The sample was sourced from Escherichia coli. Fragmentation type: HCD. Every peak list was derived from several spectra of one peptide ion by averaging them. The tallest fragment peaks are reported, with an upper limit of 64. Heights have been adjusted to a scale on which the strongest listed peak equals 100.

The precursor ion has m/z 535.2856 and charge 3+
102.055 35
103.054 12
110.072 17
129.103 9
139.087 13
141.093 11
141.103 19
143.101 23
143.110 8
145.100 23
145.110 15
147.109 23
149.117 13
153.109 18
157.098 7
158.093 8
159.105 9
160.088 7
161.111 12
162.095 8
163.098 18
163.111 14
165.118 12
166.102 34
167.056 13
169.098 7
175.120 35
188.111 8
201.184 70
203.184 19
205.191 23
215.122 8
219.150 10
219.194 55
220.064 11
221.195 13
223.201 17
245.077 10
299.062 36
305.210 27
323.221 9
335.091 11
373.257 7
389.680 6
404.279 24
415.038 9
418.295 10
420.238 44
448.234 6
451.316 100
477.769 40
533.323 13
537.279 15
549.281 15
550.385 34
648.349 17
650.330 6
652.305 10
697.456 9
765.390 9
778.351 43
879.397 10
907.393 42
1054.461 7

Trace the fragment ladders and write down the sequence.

Precursor m/z = 535.2856, charge = 3+, neutral mass = 1602.835 Da.

y series, C-terminal end first, starting from the mass of water plus a proton (19.018):
y1 451.316: +432.298 = K(+304.21)
y2 550.385: +99.069 = V
y3 697.456: +147.071 = F
From: last y ion; to: whole peptide (MH+); difference: 906.39 = a gap (residues unknown)

b ions in order from the N-terminus, measured from a proton (1.007):
b1 420.238: +419.231 = D with the terminal +304.21
b2 549.281: +129.043 = E
b4 778.351: +229.070 = a mass that would fit D + N
b5 907.393: +129.042 = E
b6 1054.461: +147.068 = F
From the last b ion up to MH+ less water: 531.37 = a mass that would fit K(+304.21) + V

What the steps support is [iTRAQ8plex]-DE(229.070 Da)EFVK[iTRAQ8plex]; they leave the rest open.

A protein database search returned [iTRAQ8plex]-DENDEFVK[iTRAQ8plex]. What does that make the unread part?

The gap of 229.070 is ND, calculated 229.070.
Total: 1602.835 Da calculated, 1602.835 Da from the precursor.

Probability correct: 99%
Labelled peaks:
451.316	y1
550.385	y2
697.456	y3
420.238	b1
549.281	b2
778.351	b4
907.393	b5
1054.461	b6
879.397	a5
102.055	imm E
305.210	intact tag